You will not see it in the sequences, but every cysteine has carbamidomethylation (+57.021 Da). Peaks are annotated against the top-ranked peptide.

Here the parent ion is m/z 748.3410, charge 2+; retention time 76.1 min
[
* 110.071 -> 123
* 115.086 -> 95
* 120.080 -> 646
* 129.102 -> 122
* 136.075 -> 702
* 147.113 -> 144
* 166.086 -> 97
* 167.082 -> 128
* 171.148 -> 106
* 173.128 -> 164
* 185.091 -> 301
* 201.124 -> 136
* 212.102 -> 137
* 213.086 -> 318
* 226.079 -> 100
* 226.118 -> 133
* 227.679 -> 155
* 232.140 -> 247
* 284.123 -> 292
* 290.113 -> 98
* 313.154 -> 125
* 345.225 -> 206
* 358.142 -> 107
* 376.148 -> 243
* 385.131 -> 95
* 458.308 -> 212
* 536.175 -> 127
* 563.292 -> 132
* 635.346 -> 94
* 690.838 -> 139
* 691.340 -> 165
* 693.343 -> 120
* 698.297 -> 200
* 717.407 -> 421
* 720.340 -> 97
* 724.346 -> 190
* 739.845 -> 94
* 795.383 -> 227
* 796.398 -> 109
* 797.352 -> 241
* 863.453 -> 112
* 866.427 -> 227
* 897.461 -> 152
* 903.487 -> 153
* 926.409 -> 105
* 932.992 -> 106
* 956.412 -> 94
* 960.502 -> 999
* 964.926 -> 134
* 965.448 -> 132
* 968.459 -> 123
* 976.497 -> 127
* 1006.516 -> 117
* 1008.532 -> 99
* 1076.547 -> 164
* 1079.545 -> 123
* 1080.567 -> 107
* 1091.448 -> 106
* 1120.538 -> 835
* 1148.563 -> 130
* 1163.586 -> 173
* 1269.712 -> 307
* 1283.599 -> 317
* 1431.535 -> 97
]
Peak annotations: 232.14 y2+ +GR, 345.23 y3+ +L, 458.31 y4+ +L, 717.41 y6+ +CV, 903.49 y7+ +W, 960.50 y8+ +G, 1120.54 y9+ +C, 1283.60 y10+ +Y, 690.84 y11++ +P, 213.09 b2+ +DP, 376.15 b3+ +Y, 536.18 b4+ +C, 358.14 b3-H2O+, 185.09 a2+, 136.08 imm. Y, 691.34 y11++ isotope
Candidate peptides: {"DPYCGWCVLLGR": "high, 99%"}
Calculated monoisotopic mass: 1494.6748 Da | Precursor error: -4.9 ppm | Cleavages seen: 9 of 11 | Measured neutral mass: 1494.667 Da

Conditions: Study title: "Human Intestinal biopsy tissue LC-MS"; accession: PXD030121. The biological material was derived from Homo sapiens. Proteomic analysis of colon biopsy tissue from ulcerative colitis patients, comparing responders and non-responders to infliximab, and severe versus mild disease without infliximab history. The aim is to identify candidate drug targets and predictors of non-response to infliximab. Conditions of this sample: material: colon biopsy tissue; clinical group: severe ulcerative colitis; treatment: none (no infliximab history). Protease for the digest: trypsin. The mass spectrometer used was Orbitrap Exploris 480, with HCD as the fragmentation method.